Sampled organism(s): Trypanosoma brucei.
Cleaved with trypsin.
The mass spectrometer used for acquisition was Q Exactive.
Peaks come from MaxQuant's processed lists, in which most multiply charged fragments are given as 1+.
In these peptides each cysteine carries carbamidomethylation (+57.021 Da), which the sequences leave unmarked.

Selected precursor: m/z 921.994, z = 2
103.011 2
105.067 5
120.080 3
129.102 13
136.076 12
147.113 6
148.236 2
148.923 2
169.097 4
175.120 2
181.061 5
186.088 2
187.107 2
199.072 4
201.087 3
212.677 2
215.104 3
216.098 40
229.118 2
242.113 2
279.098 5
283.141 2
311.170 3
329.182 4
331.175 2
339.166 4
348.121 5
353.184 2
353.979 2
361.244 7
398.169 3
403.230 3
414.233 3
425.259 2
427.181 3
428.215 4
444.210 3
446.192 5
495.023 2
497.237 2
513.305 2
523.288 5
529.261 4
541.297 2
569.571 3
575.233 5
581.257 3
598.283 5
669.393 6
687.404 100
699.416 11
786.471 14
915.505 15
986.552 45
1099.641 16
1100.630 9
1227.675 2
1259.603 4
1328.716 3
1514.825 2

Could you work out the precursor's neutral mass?
Take the m/z, subtract 1.00728, multiply what remains by 2, and you get 1841.973 Da.

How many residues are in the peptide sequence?
Residue count: 17.

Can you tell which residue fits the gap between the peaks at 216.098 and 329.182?
Delta = 113.084; match: leucine or isoleucine (L/I) (residue mass 113.084).

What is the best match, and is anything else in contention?
SQLDATQLAQ[Deamidated]VPTQTLK, 99%

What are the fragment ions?
m/z 129.102: y1-H2O
m/z 147.113: y1
m/z 199.072: b2-NH3
m/z 201.087: int AQ[Deamidated]
m/z 216.098: b2
m/z 229.118: int LD
m/z 311.170: b3-H2O
m/z 329.182: b3
m/z 361.244: y3
m/z 414.233: int ATQL
m/z 427.181: b4-NH3
m/z 428.215: int QLDA
m/z 444.210: b4
m/z 497.237: b5-H2O
m/z 541.297: int PTQTL
m/z 598.283: b6-H2O
m/z 669.393: y6-H2O
m/z 687.404: y6
m/z 786.471: y7
m/z 915.505: y8
m/z 986.552: y9
m/z 1099.641: y10
m/z 1227.675: y11
m/z 1514.825: y14

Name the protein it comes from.
73 kDa paraflagellar rod protein (PFRC, Q26789), residues 149 to 165.

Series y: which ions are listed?
y1, y3, y6, y7, y8, y9, y10, y11 and y14.

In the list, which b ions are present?
b2, b3 and b4.